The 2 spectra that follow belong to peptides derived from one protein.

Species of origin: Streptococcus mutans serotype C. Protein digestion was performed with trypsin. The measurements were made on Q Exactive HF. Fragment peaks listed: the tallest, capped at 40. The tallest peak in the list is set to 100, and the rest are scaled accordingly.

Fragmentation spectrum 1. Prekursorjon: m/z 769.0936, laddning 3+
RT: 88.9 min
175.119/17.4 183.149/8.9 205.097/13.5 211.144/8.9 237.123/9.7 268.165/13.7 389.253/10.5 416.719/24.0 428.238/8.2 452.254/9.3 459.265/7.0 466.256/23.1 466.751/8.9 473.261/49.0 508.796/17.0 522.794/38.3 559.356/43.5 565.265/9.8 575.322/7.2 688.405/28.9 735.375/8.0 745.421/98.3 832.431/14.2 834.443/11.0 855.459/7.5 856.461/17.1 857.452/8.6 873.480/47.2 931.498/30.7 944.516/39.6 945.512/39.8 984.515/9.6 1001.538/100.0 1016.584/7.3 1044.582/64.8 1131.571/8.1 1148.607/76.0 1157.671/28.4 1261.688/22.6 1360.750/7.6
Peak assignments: y_1 175.119 | y_3 389.253 | y_5 559.356 | y_7 745.421 | y_8 873.480 | y_9 944.516 | y_10 1001.538 | y_11 1148.607 | y_12 1261.688 | y_13 1360.750 | b_2 211.144 | b_3 268.165 | b_7 688.405 | b_9 945.512 | b_9^2+ 473.261 | b_10 1044.582 | b_10^2+ 522.794 | b_11 1157.671 | y_8-18 855.459 | y_8-17 856.461 | y_8-18^2+ 428.238 | y_10-17 984.515 | y_11-17 1131.571 | a_2 183.149 | a_10 1016.584 | int(FG) 205.097
Putative IDs: {"LPGLVAHQEVIFGAQGEGLTLR": 0.99}

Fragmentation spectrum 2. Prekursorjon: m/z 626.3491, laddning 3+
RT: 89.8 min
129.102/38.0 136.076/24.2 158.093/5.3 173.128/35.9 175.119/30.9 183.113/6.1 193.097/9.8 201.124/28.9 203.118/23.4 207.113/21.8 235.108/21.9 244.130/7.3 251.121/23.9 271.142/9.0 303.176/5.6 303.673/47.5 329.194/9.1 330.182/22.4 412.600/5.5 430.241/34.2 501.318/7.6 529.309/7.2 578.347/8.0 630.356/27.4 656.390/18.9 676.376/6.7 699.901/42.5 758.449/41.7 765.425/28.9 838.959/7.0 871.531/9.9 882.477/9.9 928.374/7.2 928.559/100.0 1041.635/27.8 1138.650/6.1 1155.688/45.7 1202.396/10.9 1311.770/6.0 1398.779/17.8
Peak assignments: y_1 175.119 | y_2 303.176 | y_4 501.318 | y_5 630.356 | y_6 758.449 | y_7 871.531 | y_8 928.559 | y_9 1041.635 | y_10 1155.688 | y_10^2+ 578.347 | y_12 1311.770 | y_12^2+ 656.390 | y_13 1398.779 | y_13^2+ 699.901 | y_14^2+ 765.425 | y_15^2+ 838.959 | y_16^2+ 882.477 | b_2 201.124 | y_1-17 158.093 | y_10-17 1138.650 | b_2-18 183.113 | b_3-18 330.182 | a_2 173.128 | int(SF-28) 207.113 | int(SF) 235.108 | int(SGV) 244.130 | int(GVN) 271.142
Putative IDs: {"ISFMSGVNLGIKEVVQR": 0.99}

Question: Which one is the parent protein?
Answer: 4-hydroxy-tetrahydrodipicolinate reductase (dapB, Q8DUL9).

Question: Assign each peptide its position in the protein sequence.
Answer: LPGLVAHQEVIFGAQGEGLTLR (200-221), ISFMSGVNLGIKEVVQR (228-244).

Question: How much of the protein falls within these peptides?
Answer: The peptides cover 39 of the 255 residues, i.e. 15%.